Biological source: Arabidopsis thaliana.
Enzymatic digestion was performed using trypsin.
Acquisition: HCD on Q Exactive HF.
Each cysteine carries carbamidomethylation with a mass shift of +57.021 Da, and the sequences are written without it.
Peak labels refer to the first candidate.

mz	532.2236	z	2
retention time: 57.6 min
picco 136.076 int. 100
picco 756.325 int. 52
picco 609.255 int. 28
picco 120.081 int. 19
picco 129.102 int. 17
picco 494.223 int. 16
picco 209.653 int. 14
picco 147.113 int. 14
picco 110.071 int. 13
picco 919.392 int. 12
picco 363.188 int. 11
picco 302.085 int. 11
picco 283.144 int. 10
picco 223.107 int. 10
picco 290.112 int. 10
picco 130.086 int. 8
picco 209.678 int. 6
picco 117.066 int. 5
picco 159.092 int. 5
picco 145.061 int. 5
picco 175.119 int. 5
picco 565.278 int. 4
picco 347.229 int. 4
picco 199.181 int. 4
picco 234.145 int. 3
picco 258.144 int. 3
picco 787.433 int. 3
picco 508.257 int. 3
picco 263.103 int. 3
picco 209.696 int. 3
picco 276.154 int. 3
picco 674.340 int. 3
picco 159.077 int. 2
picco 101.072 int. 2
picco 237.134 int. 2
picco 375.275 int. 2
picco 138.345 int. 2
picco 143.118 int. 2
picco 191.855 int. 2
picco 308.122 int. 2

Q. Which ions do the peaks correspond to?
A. imm. Y 136.08, y6 756.33, y5 609.26, imm. F 120.08, y1-H2O 129.10, y4 494.22, y1 147.11, y7 919.39, y3 363.19, b3-H2O 290.11, y1-NH3 130.09, a2 117.07, b2 145.06, y2-H2O 258.14, int. FD 263.10, y2 276.15, b3 308.12

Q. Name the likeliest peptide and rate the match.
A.
- GSYFDMSEK | 99%